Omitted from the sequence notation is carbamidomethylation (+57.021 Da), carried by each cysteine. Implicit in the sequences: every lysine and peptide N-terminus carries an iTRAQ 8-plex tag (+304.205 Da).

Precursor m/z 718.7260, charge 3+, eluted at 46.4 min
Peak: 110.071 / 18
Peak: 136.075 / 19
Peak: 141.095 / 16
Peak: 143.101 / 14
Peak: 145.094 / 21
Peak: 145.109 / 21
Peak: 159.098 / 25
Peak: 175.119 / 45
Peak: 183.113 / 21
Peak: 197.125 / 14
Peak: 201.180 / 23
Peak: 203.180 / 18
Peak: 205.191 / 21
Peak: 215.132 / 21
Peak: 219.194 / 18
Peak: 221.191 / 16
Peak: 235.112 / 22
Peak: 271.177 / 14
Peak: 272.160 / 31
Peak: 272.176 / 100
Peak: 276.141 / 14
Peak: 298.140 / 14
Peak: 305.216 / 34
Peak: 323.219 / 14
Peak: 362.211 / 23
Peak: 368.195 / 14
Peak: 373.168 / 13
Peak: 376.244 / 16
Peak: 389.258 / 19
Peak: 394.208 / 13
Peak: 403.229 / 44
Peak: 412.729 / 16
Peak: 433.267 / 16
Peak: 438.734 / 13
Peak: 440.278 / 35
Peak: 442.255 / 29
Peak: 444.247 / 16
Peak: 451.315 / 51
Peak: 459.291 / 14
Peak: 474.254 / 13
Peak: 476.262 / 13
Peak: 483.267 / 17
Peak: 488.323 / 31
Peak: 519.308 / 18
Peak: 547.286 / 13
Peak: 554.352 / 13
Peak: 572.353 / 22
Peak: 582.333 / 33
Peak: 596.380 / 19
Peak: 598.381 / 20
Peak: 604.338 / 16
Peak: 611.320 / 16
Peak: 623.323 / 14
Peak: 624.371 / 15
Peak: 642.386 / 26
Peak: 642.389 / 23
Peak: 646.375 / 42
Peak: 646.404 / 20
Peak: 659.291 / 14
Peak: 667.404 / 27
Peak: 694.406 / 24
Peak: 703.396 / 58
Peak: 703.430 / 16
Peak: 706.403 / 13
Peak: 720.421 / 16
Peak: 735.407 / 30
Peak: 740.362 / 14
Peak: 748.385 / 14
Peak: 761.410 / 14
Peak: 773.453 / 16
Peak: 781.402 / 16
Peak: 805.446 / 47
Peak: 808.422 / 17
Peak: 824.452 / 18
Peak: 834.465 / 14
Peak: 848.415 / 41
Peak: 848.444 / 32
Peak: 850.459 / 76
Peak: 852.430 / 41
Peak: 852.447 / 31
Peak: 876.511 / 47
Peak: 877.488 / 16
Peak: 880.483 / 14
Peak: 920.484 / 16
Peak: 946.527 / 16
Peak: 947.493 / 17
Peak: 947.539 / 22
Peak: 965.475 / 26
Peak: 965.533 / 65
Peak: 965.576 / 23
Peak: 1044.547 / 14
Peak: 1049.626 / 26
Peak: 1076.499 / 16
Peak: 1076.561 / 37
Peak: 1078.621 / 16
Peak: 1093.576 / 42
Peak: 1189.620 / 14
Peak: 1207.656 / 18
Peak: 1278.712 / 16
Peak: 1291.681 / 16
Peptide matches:
- RFDEILEVSDGIMVAR - confident, 99%
Mods: only the fixed ones | Precursor mass error: +4.8 ppm | Explained intensity: 20% | Backbone bonds with an ion: 10 of 15 | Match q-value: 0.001 | Taxon: Felis catus
Ion assignments:
m/z 965.53: b5
m/z 175.12: y1
m/z 646.38: y6
m/z 848.42: y8
m/z 1076.56: y10
m/z 852.45: b4
m/z 362.21: b3^2
m/z 947.54: b5-H2O
m/z 824.45: a4
m/z 1207.66: b7
m/z 483.27: b5^2
m/z 947.49: y9
m/z 1078.62: b6
m/z 604.34: b7^2
m/z 1189.62: y11
m/z 761.41: y7
m/z 476.26: y4
m/z 474.25: y9^2

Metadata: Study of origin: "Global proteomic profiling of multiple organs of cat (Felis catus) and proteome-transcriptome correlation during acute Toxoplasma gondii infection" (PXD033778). The sample under study is from Felis catus. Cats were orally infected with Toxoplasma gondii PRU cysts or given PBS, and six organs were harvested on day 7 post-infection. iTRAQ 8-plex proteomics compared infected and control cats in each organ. Recorded for this sample: time: 7 days post-infection. Enzyme used for proteolysis: trypsin. Spectra were acquired on TripleTOF 5600.